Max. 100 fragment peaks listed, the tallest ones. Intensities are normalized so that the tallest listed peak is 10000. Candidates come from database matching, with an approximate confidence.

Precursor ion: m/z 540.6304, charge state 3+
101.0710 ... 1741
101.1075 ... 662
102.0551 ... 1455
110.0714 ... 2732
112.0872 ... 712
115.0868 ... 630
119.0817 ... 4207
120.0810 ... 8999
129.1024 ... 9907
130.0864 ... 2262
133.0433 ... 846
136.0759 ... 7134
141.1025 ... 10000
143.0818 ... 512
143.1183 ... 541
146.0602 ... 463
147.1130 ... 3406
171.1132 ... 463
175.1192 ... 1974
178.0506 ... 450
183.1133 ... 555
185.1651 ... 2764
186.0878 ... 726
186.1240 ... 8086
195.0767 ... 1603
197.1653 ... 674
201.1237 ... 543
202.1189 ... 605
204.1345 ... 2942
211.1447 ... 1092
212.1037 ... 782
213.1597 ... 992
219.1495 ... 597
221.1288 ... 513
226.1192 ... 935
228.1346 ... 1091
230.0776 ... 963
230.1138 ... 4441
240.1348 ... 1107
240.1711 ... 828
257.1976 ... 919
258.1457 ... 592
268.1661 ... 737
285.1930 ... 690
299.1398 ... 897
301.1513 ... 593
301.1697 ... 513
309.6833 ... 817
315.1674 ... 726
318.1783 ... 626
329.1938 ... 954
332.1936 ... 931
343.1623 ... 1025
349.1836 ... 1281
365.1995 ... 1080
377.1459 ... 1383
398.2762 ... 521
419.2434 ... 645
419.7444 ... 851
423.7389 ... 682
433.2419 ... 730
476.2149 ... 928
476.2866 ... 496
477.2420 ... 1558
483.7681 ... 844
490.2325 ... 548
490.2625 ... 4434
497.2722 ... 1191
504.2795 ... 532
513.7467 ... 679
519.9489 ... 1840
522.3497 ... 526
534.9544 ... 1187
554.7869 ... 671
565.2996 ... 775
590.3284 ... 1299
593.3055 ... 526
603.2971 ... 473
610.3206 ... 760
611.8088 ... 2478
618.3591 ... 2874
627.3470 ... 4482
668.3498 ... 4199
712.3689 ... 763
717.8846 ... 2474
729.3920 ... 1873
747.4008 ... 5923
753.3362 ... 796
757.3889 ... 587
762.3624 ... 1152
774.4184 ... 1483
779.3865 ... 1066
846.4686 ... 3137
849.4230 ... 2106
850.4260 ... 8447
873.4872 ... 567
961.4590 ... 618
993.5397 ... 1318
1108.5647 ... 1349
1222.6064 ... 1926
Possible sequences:
#1 [Carbamidomethyl]-KVINDFVEKGTQGK	65%
#2 K[Carbamidomethyl]VINDFVEKGTQGK	25%
Positional isomers that this scan does not fully resolve.
Measured neutral mass: 1618.869 Da
Fragment annotation (best match): y1-H2O = 129.1024; Imm-F = 120.0810; b1 = 186.1240; y7 = 747.4008; b5 = 627.3470; int. TQ = 230.1138; y5 = 490.2625; y12(2+) = 668.3498; y1 = 147.1130; y8 = 846.4686; y2 = 204.1345; y6 = 618.3591; int. VI-CO = 185.1651; y11(2+) = 611.8088; y13(2+) = 717.8846; y1-NH3 = 130.0864; y11 = 1222.6064; y7-H2O = 729.3920; Imm-Q = 101.0710; b6 = 774.4184; Imm-E = 102.0551; int. NDF = 377.1459; y10 = 1108.5647; y9 = 993.5397; y9(2+) = 497.2722; precursor-NH3(3+) = 534.9544; int. EK-H2O = 240.1348; int. IN = 228.1346; y7-H2O(2+) = 365.1995; int. IND = 343.1623; int. VI = 213.1597; int. ND = 230.0776; y3 = 332.1936; int. NDFV = 476.2149; a2 = 257.1976; y6(2+) = 309.6833; int. TQ-H2O = 212.1037; b5-NH3 = 610.3206; b2-NH3 = 268.1661; y4 = 433.2419; int. QG = 186.0878; y3-NH3 = 315.1674; b2 = 285.1930; y8(2+) = 423.7389; y10(2+) = 554.7869; Imm-K = 101.1075; int. TQ-CO = 202.1189; int. EK = 258.1457; b6-NH3 = 757.3889; b7 = 873.4872; int. INDF = 490.2325; int. FVEK = 504.2795; b3 = 398.2762; y6-NH3(2+) = 301.1697; y11-NH3(2+) = 603.2971

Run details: The sample comes from Mus musculus. Experimental condition: material: blood plasma. Cleavage enzyme: trypsin. MS2 fragmentation method: HCD.